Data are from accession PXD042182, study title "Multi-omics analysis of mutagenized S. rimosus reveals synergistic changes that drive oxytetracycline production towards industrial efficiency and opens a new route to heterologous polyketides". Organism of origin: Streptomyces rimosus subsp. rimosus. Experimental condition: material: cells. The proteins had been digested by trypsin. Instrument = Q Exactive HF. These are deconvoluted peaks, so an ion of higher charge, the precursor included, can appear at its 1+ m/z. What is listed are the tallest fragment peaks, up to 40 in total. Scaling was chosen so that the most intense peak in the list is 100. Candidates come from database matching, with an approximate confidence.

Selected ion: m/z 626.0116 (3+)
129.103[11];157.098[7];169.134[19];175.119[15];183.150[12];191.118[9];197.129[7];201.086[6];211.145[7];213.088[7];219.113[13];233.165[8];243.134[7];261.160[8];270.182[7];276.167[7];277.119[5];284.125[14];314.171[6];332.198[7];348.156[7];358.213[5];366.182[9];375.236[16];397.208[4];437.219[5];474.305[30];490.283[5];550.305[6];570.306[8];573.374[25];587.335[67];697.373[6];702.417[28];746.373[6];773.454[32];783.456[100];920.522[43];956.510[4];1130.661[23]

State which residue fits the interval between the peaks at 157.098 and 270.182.
The observed gap, 113.084, agrees with the residue mass of leucine or isoleucine (L/I), 113.084.

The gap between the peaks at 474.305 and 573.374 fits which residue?
The gap amounts to 99.069; the matching residue is valine (V) at residue mass 99.068.

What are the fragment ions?
y1 +R 175.119
y2 +T 276.167
y3 +V 375.236
y4 +V 474.305
y5 +V 573.374
y6 +E 702.417
y7 +A 773.454
y8 +F 920.522
y10 +PI 1130.661
b2 +GV 157.098
b3 +L 270.182
b7 746.373
b9 +PI 956.510
y3-17 358.213
a2 129.103
internal-PI-28 183.150
internal-AF-28 191.118
internal-EA 201.086
internal-PI 211.145
internal-AF 219.113
internal-IF-28 233.165
internal-LE 243.134
internal-IF 261.160
internal-FE 277.119
internal-LEA 314.171
internal-IFA 332.198
internal-EAF 348.156

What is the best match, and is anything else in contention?
GVLEAFEPIFAEVVVTR (prob. 0.99)

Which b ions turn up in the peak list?
b2, b3, b7 and b9.